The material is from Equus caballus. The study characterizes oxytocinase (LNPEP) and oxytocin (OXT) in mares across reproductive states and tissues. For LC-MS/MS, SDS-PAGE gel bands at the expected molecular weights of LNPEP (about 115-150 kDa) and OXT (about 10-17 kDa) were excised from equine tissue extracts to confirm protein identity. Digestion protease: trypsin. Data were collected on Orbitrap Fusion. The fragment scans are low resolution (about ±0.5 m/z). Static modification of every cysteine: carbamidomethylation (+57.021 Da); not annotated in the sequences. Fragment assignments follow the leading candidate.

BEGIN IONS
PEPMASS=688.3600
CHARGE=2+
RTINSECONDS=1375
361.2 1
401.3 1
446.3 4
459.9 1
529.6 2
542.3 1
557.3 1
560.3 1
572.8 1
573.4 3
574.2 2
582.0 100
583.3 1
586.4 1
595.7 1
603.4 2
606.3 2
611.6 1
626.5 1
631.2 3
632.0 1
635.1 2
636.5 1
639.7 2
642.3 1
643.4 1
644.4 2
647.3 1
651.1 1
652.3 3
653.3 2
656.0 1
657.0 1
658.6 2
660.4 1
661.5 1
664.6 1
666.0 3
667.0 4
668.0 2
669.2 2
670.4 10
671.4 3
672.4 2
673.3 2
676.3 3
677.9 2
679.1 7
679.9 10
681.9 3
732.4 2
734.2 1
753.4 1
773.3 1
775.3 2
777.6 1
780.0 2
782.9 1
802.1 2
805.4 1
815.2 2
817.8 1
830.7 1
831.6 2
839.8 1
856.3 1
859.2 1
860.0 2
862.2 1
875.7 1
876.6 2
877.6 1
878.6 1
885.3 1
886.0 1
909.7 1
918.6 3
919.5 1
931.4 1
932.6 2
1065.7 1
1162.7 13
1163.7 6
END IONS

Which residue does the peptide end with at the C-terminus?
Arginine, R.

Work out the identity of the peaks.
918.6 (y7), 1162.7 (y9 +PF), 582.0 (y9++), 919.5 (y7 13C), 1163.7 (y9 13C)

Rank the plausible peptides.
NVPFSVENKWR (99%)

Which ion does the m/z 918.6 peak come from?
That's y7 at m/z 918.6, in other words the last 7 residues (SVENKWR), charge 1+.

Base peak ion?
m/z 582.0 represents y9++, namely the last 9 residues (PFSVENKWR), charge 2+.

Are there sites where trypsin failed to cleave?
1 left uncut: after K9.